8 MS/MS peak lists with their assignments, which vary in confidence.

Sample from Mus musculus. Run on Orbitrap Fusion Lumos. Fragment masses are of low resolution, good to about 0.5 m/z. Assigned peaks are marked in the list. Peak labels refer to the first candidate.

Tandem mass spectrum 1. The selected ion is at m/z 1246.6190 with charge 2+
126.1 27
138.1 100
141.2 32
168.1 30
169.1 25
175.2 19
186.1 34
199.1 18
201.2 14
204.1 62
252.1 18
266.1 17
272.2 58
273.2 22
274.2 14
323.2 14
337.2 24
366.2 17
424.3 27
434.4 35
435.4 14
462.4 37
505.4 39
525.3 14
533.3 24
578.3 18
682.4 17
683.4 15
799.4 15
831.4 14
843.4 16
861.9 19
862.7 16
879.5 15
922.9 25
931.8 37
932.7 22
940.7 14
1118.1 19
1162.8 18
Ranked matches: no confident match
Observed mass: 2491.223 Da

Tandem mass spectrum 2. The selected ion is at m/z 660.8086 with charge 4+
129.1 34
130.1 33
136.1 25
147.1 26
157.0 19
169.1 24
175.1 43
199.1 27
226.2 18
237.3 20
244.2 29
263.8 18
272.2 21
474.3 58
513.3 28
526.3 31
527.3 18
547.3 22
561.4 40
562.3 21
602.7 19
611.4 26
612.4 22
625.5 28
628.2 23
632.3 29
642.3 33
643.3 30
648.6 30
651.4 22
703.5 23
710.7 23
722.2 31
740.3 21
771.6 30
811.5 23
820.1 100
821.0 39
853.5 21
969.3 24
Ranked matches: no peptide assigned
Observed mass: 2639.205 Da

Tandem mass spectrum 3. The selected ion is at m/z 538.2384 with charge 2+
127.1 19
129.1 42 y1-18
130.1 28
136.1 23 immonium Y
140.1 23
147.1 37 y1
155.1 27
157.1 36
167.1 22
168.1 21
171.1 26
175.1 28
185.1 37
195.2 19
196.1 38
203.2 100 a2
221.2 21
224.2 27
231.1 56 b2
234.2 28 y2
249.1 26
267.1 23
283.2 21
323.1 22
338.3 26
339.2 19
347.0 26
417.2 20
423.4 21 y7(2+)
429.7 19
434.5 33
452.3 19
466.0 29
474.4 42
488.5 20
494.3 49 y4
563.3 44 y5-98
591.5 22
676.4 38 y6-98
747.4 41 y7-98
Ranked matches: {"TEALS(ph)PYSK": "almost certain"}
Formula: C44H71N10O19P
Intensity explained: 39%
Taxon: Mus musculus
Observed mass: 1074.462 Da

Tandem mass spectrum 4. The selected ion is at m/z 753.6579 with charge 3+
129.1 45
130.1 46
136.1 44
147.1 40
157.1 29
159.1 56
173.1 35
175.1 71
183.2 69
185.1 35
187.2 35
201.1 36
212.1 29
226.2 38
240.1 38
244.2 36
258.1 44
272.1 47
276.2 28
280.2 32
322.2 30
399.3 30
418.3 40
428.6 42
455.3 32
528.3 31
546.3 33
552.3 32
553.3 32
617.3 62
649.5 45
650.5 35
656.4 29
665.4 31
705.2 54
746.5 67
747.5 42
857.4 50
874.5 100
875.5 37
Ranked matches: none found
Observed mass: 2257.952 Da

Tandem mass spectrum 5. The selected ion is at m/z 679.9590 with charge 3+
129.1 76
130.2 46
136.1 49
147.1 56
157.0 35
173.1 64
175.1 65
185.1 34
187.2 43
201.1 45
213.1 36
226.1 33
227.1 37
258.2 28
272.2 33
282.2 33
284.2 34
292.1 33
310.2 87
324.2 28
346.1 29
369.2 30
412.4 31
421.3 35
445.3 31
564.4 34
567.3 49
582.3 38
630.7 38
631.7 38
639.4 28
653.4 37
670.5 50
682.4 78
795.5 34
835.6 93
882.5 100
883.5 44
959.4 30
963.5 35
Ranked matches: no peptide assigned
Observed mass: 2036.855 Da

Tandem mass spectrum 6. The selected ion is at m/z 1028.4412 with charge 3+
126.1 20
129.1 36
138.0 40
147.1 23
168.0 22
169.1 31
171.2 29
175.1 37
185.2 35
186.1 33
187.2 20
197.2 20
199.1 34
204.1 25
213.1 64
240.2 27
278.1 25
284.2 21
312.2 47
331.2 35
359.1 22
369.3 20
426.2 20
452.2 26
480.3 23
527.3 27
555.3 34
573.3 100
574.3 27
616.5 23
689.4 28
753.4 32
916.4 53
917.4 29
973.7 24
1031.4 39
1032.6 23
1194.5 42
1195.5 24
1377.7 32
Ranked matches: no peptide assigned
Observed mass: 3082.302 Da

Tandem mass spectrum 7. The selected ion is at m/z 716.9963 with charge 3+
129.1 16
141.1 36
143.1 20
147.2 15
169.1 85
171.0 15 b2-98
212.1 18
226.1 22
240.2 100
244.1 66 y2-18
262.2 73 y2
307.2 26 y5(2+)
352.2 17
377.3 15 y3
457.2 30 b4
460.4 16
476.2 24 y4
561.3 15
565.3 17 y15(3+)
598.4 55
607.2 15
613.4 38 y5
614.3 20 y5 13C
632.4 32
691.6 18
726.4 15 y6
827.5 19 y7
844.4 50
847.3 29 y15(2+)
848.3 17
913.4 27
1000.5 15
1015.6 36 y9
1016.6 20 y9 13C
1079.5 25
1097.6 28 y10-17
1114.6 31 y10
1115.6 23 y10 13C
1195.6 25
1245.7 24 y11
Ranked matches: {"S(ph)TSTPNVHMVSTTLHVDSR": "less likely", "ST(ph)STPNVHMVSTTLHVDSR": "less likely", "STST(ph)PNVHMVSTTLHVDSR": "less likely", "STS(ph)TPNVHMVSTTLHVDSR": "less likely"}
The site of the modification is ambiguous.
Taxon: Mus musculus
Observed mass: 2147.967 Da

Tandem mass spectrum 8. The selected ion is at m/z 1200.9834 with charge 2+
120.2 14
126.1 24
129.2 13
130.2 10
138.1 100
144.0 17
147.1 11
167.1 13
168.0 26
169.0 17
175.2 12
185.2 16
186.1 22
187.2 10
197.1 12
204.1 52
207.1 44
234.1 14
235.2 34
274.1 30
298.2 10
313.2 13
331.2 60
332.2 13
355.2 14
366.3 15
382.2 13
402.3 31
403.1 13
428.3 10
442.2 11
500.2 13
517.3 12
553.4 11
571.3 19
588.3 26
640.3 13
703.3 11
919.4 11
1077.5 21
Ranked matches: no confident match
Observed mass: 2399.952 Da